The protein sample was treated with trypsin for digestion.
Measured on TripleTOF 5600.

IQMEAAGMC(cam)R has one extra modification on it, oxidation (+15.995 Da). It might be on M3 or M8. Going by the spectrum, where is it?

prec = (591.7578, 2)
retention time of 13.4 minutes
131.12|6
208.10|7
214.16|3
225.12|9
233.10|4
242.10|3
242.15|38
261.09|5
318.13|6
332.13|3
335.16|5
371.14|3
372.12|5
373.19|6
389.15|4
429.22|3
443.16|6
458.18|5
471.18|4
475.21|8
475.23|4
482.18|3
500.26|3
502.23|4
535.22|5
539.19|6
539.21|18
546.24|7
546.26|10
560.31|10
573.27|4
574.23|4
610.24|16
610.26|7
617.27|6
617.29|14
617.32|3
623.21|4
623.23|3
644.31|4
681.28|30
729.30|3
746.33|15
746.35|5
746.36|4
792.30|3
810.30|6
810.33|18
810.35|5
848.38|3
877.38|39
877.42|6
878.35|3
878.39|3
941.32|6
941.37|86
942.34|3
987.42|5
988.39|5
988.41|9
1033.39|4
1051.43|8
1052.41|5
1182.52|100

Result: site M8, IQMEAAGM(ox)C(cam)R. On the basis of y4 at 539.21, y6 at 681.28 and y7 at 810.33, the site that fits is M8, not M3.

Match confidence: 0.99
Interpreted peaks: 225.12 b2-NH3, 242.15 b2, 332.13 MEA internal, 335.16 y2, 371.14 QME-H2O internal, 373.19 b3, 389.15 QME internal, 471.18 y8++, 475.21 y4-CH4SO, 482.18 y3, 502.23 b4, 535.22 y9++, 539.21 y4, 573.27 b5, 610.24 y5, 644.31 b6, 681.28 y6, 746.33 y7-CH4SO, 792.30 y7-H2O, 810.33 y7, 848.38 b8, 941.37 y8, 1051.43 y9-H2O, 1052.41 y9-NH3, 1182.52 precursor